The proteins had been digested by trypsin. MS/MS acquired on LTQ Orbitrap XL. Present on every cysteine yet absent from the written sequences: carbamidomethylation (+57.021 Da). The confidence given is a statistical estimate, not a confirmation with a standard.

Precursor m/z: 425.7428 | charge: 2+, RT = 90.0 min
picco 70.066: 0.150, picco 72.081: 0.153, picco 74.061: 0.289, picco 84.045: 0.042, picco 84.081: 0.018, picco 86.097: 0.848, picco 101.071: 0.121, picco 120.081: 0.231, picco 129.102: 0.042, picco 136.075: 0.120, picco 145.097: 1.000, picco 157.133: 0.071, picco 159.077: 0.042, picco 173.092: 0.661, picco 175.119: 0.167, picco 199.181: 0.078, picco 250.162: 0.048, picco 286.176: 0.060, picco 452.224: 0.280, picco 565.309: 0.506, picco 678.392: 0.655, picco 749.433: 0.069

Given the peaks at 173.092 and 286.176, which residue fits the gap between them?
The gap comes to 113.084. The residue that fits is leucine or isoleucine (L/I), residue mass 113.084.

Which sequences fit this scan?
TALLNYR
Assignment confidence: very high, 99%

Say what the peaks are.
- 145.10: a2
- 86.10: imm L/I
- 173.09: b2
- 678.39: y5
- 565.31: y4
- 74.06: a1
- 452.22: y3
- 175.12: y1
- 136.08: imm Y
- 749.43: y6
- 286.18: b3

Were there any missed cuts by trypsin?
There are none.

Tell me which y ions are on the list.
y1, y3, y4, y5 and y6.

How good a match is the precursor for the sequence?
Computed m/z 425.7427, giving +0.2 ppm error.